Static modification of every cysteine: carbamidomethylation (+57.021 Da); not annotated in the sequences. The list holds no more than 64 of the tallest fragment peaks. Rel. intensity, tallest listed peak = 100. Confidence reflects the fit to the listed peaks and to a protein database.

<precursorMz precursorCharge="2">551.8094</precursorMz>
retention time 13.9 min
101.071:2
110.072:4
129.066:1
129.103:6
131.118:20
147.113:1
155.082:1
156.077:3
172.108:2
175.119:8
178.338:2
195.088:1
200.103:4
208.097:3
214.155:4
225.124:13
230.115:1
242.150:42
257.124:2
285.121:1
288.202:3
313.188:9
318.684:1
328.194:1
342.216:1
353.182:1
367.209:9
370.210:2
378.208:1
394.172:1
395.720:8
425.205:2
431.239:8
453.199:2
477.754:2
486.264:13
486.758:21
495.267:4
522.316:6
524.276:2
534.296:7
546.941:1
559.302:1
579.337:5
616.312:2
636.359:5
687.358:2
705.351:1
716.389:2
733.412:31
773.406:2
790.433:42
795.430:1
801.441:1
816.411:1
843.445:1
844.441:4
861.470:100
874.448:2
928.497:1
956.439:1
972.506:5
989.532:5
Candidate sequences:
#1 IQAGPGGPHLR | 0.99
Formula: C48H79N17O13; Precursor mass error: -0.1 ppm; Matched intensity: 81%; Cleavages seen: 9 of 10; Precursor neutral mass: 1101.604 Da
Fragment matches:
101.071:2 = immonium Q
110.072:4 = immonium H
129.066:1 = int(AG)
129.103:6 = ?
131.118:20 = ?
147.113:1 = ?
155.082:1 = int(GP)
156.077:3 = ?
172.108:2 = int(QA-CO)
175.119:8 = y1
178.338:2 = ?
195.088:1 = ?
200.103:4 = int(QA)
208.097:3 = ?
214.155:4 = a2
225.124:13 = b2-NH3
230.115:1 = ?
242.150:42 = b2
257.124:2 = int(QAG)
285.121:1 = ?
288.202:3 = y2
313.188:9 = b3
318.684:1 = y6++
328.194:1 = ?
342.216:1 = a4
353.182:1 = b4-NH3
367.209:9 = y7++
370.210:2 = b4
378.208:1 = ?
394.172:1 = ?
395.720:8 = y8++
425.205:2 = ?
431.239:8 = y9++
453.199:2 = ?
477.754:2 = ?
486.264:13 = ?
486.758:21 = y10-NH3++
495.267:4 = y10++
522.316:6 = y4
524.276:2 = ?
534.296:7 = ?
546.941:1 = ?
559.302:1 = int(PGGPHL)
579.337:5 = y5
616.312:2 = ?
636.359:5 = y6
687.358:2 = ?
705.351:1 = ?
716.389:2 = y7-NH3
733.412:31 = y7
773.406:2 = y8-NH3
790.433:42 = y8
795.430:1 = ?
801.441:1 = ?
816.411:1 = ?
843.445:1 = ?
844.441:4 = y9-NH3
861.470:100 = y9
874.448:2 = ?
928.497:1 = b10
956.439:1 = ?
972.506:5 = y10-NH3
989.532:5 = y10

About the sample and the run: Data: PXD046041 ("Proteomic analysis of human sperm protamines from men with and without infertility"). The sample derives from Homo sapiens. Recorded for this sample: material: sperm; extract: acid-extracted protamines, gel bands of protamine 1 and 2. The sample was digested using trypsin. Instrument used: Orbitrap Fusion Lumos.